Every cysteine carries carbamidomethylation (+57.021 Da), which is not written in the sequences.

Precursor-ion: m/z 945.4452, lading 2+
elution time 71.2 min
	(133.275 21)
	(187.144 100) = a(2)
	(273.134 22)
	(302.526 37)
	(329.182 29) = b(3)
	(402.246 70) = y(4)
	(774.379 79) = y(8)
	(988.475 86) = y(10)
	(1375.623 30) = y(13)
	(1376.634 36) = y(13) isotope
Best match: TINWCQVDVGEAN(deam)GGIR
Confidence in the match: 0.90
Modified residues: deamidation on N13; Theoretical neutral mass: 1888.8738 Da; Error: +1.1 ppm; Intensity explained: 84%; Bond coverage: 5 of 16; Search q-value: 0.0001; Neutral mass: 1888.876 Da; Residues the ladder does not order: T1-N3, C5-V7, D8-V9, G10-N13, G14-R17

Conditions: Sample species: Microbacterium sp. Experimental condition: strain: HG3. Protease for the digest: trypsin. The mass spectrometer used for acquisition was Q Exactive HF.